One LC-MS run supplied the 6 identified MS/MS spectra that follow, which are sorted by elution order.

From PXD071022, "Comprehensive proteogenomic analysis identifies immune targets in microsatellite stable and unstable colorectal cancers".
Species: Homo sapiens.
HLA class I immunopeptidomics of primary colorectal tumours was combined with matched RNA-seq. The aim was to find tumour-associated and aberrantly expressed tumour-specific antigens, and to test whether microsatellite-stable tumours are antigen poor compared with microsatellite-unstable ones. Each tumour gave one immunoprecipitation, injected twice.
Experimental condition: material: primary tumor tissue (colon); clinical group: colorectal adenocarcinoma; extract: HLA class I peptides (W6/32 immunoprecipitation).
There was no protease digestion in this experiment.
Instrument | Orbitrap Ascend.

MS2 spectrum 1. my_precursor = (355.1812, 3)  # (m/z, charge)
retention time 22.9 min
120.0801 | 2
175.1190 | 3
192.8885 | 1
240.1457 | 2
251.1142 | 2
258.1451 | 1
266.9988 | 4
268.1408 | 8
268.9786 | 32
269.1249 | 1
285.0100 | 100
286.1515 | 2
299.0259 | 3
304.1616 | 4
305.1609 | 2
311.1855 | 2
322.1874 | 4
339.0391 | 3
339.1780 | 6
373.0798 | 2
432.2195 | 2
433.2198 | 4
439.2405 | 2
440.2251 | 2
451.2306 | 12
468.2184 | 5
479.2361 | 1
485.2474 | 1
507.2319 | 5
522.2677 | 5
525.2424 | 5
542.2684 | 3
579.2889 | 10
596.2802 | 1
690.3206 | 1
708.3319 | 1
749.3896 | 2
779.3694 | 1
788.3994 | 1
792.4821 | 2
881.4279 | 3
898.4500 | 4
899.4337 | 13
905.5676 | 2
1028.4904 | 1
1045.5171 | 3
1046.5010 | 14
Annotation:
120.08: imm F
268.14: b2-NH3
305.16: y2-NH3
322.19: y2
339.18: b3-NH3
433.22: y3-H2O
451.23: y3
468.22: b4-NH3
485.25: b4
522.27: y4
525.24: b5-NH3
542.27: b5
579.29: y5
596.28: b6-NH3
690.32: y6-H2O
708.33: y6
779.37: y7
881.43: b8-NH3
898.45: b8
Call: QRAEGAERF - 0.99

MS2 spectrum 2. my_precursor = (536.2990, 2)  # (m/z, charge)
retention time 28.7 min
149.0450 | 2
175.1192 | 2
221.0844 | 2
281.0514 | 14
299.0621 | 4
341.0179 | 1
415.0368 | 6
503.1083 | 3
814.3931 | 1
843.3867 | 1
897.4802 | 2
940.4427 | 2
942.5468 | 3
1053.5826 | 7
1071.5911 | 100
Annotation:
175.12: y1
897.48: b8
942.55: y8
1071.59: precursor
Call: EAERNIALR - 0.90

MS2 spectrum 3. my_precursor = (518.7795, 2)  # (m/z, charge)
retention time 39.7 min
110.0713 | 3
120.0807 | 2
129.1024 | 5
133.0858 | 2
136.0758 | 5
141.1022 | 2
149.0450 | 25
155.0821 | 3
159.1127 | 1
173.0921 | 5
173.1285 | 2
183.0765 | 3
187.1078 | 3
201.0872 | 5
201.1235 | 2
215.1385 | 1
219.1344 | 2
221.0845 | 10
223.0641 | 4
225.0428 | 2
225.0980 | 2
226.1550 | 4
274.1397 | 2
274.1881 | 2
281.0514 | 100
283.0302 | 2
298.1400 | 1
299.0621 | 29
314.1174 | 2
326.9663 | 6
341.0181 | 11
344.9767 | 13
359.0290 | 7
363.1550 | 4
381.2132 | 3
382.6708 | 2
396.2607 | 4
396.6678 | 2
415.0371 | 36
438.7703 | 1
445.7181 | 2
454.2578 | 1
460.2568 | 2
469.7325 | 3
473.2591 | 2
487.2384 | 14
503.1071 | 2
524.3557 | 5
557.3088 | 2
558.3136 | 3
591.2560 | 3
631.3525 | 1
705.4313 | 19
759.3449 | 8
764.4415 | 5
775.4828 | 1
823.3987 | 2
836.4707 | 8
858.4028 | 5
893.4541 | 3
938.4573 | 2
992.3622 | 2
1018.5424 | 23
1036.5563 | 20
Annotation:
136.08: imm Y
173.09: a2
183.08: b2-H2O
201.09: b2
314.12: b3-H2O
381.21: y3
454.26: y8 2+
705.43: y6
836.47: y7
1036.56: precursor
Call: EAMPKVAKY - 0.90

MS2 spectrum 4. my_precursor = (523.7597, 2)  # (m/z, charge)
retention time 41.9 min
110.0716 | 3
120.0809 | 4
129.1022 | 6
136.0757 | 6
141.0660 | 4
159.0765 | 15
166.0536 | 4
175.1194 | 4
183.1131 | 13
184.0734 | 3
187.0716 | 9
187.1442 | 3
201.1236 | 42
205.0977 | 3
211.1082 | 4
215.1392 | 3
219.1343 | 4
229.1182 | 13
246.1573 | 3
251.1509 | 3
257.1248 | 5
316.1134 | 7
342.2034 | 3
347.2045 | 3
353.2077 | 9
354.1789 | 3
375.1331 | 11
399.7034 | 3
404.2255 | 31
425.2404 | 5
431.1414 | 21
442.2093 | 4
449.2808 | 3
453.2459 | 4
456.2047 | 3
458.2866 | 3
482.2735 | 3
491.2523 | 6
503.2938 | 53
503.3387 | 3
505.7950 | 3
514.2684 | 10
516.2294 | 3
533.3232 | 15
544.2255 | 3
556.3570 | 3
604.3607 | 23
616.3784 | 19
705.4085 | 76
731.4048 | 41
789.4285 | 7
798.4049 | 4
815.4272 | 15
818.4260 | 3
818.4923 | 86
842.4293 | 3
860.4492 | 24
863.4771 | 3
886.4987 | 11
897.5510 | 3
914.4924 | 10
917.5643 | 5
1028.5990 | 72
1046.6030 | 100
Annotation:
159.08: a2
175.12: y1
187.07: b2
246.16: y2
316.11: b3
347.20: y3
404.23: y4
431.14: b4
503.29: y5
516.23: a5
544.23: b5
616.38: y6
731.40: y7
860.45: y8
Call: DAEDIVGTAR - 0.99
Looks chimeric with: EVITAVRKM/2 at m/z 523.81, with b2 229.12, b3 342.20, y4 533.32, y5 604.36, y6 705.41, y7 818.49, b8 897.55, y8 917.56

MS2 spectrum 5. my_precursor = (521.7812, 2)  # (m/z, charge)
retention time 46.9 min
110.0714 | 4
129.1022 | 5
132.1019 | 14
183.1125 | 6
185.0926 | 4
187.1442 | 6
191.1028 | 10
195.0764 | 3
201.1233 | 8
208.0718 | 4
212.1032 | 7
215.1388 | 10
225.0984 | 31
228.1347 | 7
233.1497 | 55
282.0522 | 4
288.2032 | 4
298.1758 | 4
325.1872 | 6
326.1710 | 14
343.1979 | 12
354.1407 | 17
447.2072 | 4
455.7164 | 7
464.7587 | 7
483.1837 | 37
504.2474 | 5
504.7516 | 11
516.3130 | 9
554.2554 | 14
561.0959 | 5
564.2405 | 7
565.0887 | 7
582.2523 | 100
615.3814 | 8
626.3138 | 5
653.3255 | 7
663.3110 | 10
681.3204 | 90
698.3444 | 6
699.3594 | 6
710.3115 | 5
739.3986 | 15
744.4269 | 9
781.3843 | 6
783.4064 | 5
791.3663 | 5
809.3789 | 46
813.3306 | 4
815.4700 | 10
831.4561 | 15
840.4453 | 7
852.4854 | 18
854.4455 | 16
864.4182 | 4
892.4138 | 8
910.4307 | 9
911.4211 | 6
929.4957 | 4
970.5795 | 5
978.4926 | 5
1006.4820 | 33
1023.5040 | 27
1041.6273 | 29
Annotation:
195.08: b2-NH3
212.10: b2
288.20: y2
464.76: y8 2+
516.31: y4
615.38: y5
744.43: y6
831.46: y7
Call: NPSEVEVLR - 0.90
Looks chimeric with: SHEEVVQTL/2 at m/z 521.26, with y1 132.10, b2 225.10, y2 233.15, b3 354.14, b4 483.18, b5 582.25, b6 681.32, b7 809.38, b8 910.43

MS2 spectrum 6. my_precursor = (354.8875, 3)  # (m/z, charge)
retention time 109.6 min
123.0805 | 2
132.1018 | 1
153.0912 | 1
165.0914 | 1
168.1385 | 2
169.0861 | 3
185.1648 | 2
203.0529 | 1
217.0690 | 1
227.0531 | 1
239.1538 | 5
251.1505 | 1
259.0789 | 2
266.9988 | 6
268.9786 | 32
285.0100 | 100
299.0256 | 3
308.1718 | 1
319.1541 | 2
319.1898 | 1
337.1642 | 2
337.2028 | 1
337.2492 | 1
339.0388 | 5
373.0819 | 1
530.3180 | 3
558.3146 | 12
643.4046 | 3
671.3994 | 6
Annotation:
132.10: y1
251.15: b2
308.17: b3
530.32: a5
558.31: b5
643.40: a6
671.40: b6
Call: HLGHILFLL - 0.90